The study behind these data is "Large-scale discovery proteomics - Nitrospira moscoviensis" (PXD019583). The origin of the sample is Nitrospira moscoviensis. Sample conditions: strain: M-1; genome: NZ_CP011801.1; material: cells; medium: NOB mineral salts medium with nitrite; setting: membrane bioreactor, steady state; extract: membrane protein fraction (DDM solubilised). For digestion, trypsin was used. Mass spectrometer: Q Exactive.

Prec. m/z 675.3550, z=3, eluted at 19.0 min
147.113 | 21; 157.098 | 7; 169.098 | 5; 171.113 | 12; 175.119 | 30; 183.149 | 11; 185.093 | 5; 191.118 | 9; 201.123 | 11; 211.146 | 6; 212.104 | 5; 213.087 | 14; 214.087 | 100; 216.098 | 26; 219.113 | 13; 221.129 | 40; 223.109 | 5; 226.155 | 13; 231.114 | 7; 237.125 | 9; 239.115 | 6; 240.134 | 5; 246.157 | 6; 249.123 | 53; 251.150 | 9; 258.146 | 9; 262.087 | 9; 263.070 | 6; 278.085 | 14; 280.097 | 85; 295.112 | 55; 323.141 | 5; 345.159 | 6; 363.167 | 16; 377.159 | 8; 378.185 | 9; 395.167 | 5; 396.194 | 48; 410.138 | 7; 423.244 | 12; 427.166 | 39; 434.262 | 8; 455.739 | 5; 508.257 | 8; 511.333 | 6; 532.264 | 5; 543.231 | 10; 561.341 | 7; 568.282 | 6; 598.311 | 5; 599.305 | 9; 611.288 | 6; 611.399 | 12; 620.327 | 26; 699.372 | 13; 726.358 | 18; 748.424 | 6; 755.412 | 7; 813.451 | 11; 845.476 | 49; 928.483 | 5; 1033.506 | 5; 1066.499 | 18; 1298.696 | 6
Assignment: FALHEQPDAGLPKGESSLK (confidence 90%)
Modifications: none
Calculated mass: 2023.0375 Da
Matched intensity: 18%
Protein match: TRAM domain-containing protein (NITMOv2_3471, A0A0K2GFY0)
Residues: 118-136
Organism: Nitrospira moscoviensis
Stretches of unproven order: F1-A2, L3-Q6, P7-G10, G14-E15, S16-L18
Ion assignments: y8 (845.48), y6 (620.33), y1 (147.11), b10 (1066.50), b6 (726.36), b2 (219.11), y8^2 (423.24), a2 (191.12), y4 (434.26), y13 (1298.70), y7 (748.42)